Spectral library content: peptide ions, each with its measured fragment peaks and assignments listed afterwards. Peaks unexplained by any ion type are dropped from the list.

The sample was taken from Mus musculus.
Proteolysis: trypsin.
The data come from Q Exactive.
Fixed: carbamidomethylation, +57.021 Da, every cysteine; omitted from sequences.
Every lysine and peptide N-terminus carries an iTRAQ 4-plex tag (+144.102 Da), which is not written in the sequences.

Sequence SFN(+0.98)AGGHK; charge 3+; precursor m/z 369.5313
- 291.215 | 999 = y1
- 110.071 | 772 = imm H
- 494.237 | 517 = b3
- 214.641 | 457 = y2^2
- 145.108 | 232 = whole tag
- 232.141 | 209 = b1
- 120.081 | 147 = imm F
- 379.210 | 131 = b2
- 243.151 | 124 = y3^2
- 428.274 | 123 = y2
- 542.317 | 96 = y4
- 271.662 | 95 = y4^2
- 204.145 | 85 = a1
- 167.093 | 78 = internal-GH-28
- 195.088 | 59 = internal-GH
- 307.180 | 57 = y5^2
- 485.295 | 56 = y3
- 565.275 | 53 = b4
- 351.215 | 50 = a2
- 613.354 | 50 = y5
Confidence: 0.99

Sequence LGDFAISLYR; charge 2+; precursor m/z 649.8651
- 1041.536 | 999 = y9
- 869.488 | 957 = y7
- 430.241 | 955 = b3
- 175.119 | 897 = y1
- 136.076 | 774 = imm Y
- 120.081 | 638 = imm F
- 145.108 | 575 = whole tag
- 258.193 | 302 = b1
- 321.155 | 288 = y2-17
- 722.420 | 224 = y6
- 577.309 | 213 = b4
- 830.450 | 208 = b7-18
- 538.301 | 180 = y4
- 158.092 | 171 = y1-17
- 230.198 | 162 = a1
- 391.161 | 149 = internal-GDFA
- 761.432 | 114 = b6
Confidence: 0.99

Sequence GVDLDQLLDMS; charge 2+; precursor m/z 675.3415
- 772.396 | 999 = b6
- 644.339 | 871 = b5
- 416.227 | 631 = b3
- 529.310 | 358 = b4
- 885.480 | 352 = b7
- 219.080 | 314 = y2-18
- 104.053 | 256 = imm M
- 145.109 | 256 = whole tag
- 1113.594 | 153 = b9
- 744.400 | 136 = a6
- 342.202 | 117 = internal-LLD
- 244.094 | 97 = internal-DQ
- 247.075 | 94 = internal-DM
- 755.371 | 90 = b6-17
- 237.090 | 87 = y2
Confidence: 0.99

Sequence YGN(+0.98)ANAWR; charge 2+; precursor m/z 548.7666
- 617.315 | 999 = y5
- 145.108 | 905 = whole tag
- 175.119 | 764 = y1
- 789.364 | 372 = y7
- 480.222 | 331 = b3
- 159.092 | 307 = imm W
- 732.343 | 215 = y6
- 158.092 | 192 = y1-17
- 136.076 | 182 = imm Y
- 344.172 | 160 = y2-17
- 665.302 | 157 = b5
- 736.340 | 146 = b6
- 308.173 | 119 = b1
Confidence: 0.99